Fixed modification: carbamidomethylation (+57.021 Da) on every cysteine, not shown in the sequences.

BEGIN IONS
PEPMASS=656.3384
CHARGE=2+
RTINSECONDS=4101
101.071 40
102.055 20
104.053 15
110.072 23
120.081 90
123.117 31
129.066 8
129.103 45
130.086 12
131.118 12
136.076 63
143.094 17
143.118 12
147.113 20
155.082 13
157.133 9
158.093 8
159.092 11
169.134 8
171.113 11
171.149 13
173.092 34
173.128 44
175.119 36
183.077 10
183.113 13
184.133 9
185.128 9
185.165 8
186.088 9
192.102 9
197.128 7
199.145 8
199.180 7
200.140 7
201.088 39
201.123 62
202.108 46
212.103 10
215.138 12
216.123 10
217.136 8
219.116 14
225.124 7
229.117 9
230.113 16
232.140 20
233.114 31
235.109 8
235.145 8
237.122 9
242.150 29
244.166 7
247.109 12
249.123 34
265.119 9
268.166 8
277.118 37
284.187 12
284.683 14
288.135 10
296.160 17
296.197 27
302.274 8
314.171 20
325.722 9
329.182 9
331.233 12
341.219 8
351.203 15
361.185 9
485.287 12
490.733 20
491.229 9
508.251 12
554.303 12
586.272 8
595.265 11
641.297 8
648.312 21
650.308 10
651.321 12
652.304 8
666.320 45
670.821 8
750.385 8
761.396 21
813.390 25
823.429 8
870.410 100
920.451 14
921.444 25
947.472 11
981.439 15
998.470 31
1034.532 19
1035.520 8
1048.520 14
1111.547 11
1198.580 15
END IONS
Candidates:
- ISLQGFGTFEGR - 0.99
Modifications: none; Elemental formula: C59H90N16O18; Calculated mass: 1310.6619 Da; Precursor mass error: +0.3 ppm; Intensity explained: 37%; Backbone bonds with an ion: 10 of 11; Neutral mass: 1310.662 Da
Fragment ions:
y8+	870.41
F immonium	120.08
b2+	201.12
y6+	666.32
a2+	173.13
Q immonium	101.07
y1+	175.12
y9+	998.47
b3-H2O+	296.20
y7+	813.39
y6-H2O+	648.31
y9-H2O++	490.73
y2+	232.14
E immonium	102.06
y11+	1198.58
y9-NH3+	981.44
b2-H2O+	183.11
y4+	508.25
y10+	1111.55
internal SLQ	329.18
y4-NH3+	491.23
y3+	361.19
y1-NH3+	158.09

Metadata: Source organism: Ectocarpus siliculosus. Sample conditions: strain: Ec32; material: histones from isolated nuclei; extract: acid-extracted histones, SDS-PAGE gel band, protease digest. The proteins had been digested by trypsin. These are HCD spectra acquired on Q Exactive HF-X.